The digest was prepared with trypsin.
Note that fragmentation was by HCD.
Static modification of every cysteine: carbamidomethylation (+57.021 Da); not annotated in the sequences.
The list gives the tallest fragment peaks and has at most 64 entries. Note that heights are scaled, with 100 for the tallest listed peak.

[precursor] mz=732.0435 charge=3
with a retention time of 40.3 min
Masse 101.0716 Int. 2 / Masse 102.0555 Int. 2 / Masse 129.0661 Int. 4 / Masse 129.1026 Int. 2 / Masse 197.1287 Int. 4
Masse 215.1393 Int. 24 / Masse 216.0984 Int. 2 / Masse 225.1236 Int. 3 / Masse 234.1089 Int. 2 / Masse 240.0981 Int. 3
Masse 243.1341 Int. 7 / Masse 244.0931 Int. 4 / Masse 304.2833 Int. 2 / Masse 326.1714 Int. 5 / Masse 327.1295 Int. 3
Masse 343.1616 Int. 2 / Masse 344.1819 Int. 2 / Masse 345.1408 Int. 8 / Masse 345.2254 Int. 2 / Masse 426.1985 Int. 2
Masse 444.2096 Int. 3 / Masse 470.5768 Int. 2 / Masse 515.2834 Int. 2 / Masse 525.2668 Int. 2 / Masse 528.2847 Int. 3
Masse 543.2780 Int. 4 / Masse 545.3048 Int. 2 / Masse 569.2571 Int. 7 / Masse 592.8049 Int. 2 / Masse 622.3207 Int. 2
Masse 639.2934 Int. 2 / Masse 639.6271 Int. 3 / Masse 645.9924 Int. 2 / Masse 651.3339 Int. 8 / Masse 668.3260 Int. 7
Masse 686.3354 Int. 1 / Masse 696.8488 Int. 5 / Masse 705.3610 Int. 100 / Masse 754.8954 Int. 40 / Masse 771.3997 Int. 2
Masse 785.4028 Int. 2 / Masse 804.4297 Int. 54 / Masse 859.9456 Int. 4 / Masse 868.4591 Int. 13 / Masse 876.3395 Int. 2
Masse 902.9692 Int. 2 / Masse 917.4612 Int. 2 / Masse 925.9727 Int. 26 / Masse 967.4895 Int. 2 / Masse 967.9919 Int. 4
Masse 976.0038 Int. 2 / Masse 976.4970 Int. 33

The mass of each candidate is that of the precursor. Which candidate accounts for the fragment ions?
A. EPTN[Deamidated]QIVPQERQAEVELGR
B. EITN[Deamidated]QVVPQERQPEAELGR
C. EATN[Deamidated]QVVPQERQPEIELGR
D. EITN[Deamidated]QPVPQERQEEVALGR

B: EITN[Deamidated]QVVPQERQPEAELGR. b and y ions that find a matching peak: 1 for A, 15 for B, 1 for C and 7 for D.

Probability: 95%
Fragment assignments:
- imm. Q, 101.0716
- a1, 102.0555
- VP internal, 197.1287
- a2, 215.1393
- N[Deamidated]Q-CO internal, 216.0984
- b2-H2O, 225.1236
- b2, 243.1341
- N[Deamidated]Q internal, 244.0931
- b3-H2O, 326.1714
- TN[Deamidated]Q-H2O internal, 327.1295
- N[Deamidated]QV internal, 343.1616
- b3, 344.1819
- TN[Deamidated]Q internal, 345.1408
- y3, 345.2254
- QPEA internal, 426.1985
- TN[Deamidated]QV internal, 444.2096
- y9++, 528.2847
- y5, 545.3048
- b5-H2O, 569.2571
- y10++, 592.8049
- y17+++, 651.3339
- b6-H2O, 668.3260
- b6, 686.3354
- y12-NH3++, 696.8488
- y12++, 705.3610
- y13++, 754.8954
- y7, 771.3997
- b7, 785.4028
- y14++, 804.4297
- y15-NH3++, 859.9456
- y15++, 868.4591
- y16-NH3++, 917.4612
- y16++, 925.9727
- y17-H2O++, 967.4895
- y17-NH3++, 967.9919
- y17++, 976.4970